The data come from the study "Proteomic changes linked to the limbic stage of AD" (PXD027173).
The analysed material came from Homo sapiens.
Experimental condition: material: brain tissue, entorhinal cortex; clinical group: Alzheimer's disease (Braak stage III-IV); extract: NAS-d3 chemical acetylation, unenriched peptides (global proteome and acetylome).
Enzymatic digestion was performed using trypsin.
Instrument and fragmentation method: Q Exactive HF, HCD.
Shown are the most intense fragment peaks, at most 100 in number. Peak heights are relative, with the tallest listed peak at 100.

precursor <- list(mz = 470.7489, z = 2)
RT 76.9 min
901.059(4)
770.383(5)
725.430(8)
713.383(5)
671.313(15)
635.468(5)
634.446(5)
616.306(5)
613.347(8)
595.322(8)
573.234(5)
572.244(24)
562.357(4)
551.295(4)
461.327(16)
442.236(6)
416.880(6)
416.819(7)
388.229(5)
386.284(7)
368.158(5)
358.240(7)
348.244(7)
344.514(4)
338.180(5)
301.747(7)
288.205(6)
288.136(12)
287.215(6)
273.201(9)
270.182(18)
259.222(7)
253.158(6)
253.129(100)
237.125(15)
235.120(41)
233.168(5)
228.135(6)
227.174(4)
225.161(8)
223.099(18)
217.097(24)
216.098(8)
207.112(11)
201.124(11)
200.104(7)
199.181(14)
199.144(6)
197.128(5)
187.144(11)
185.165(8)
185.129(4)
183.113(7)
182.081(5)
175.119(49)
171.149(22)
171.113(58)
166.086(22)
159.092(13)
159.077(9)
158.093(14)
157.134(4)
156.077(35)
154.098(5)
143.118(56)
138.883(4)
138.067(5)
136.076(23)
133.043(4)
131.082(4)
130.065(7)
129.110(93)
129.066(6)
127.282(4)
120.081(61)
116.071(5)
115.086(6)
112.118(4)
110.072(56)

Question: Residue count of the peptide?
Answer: It has 9 residues.

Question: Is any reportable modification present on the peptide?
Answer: No modification to report.

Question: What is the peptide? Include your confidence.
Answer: AVVVGFDPH
Certainty: very high

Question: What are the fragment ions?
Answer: y2 at 253.129; imm(F) at 120.081; b2 at 171.113; imm(H) at 110.072; a2 at 143.118; y2-H2O at 235.120; y1 at 156.077; y5 at 572.244; b3 at 270.182; y6 at 671.313; y3 at 368.158; y1-H2O at 138.067; y7 at 770.383

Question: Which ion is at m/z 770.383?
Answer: You are looking at y7 at m/z 770.383, which corresponds to the last 7 residues (VVGFDPH), charge 1+.